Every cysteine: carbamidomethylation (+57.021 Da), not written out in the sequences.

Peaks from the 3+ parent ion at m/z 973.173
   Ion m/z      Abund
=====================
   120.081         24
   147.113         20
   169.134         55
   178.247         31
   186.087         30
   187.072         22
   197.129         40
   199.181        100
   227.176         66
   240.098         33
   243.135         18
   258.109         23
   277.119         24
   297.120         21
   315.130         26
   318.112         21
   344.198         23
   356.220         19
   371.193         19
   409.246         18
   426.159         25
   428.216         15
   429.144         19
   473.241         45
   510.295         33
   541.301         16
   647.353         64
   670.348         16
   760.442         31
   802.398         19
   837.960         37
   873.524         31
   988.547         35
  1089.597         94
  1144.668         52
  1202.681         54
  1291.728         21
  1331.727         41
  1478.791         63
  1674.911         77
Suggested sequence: LLEQGEMVNAGTPVFEITDLLHTYVK [0.99]
Modified residues: none
Elemental formula: C132H209N31O41S
Calculated monoisotopic mass: 2916.4943 Da
Matched intensity: 88%
Precursor neutral mass: 2916.497 Da
Residues whose order the peaks leave open: Q4-G5, M7-T12, P13-V14, Y24-V25
Ions assigned: y1 147.113, y3 409.246, y4 510.295, y5 647.353, y6 760.442, y7 873.524, y8 988.547, y9 1089.597, y10 1202.681, y11 1331.727, y12 1478.791, y14 1674.911, y14++ 837.960, b2 227.176, b3 356.220, b5 541.301, b6 670.348, a2 199.181, internal PV-CO 169.134, internal QG 186.087, internal GE 187.072, internal PV 197.129, internal EQ-H2O 240.098, internal LE 243.135, internal EQ 258.109, internal FE 277.119, internal EQG-H2O 297.120, internal EQG 315.130, internal GEM 318.112, internal PVF 344.198, internal LEQ 371.193, internal LEQG 428.216, internal PVFE 473.241, immonium F 120.081

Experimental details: The sample was prepared from Moorella thermoacetica ATCC 39073. Proteomics of the Moorella thermoacetica-CdS photosynthetic biohybrid system, aiming to clarify electron transport, CO2 fixation and energy production. Recorded for this sample: strain: ATCC 39073. Digestion enzyme: trypsin. Run on Orbitrap Fusion Lumos, fragmented with HCD.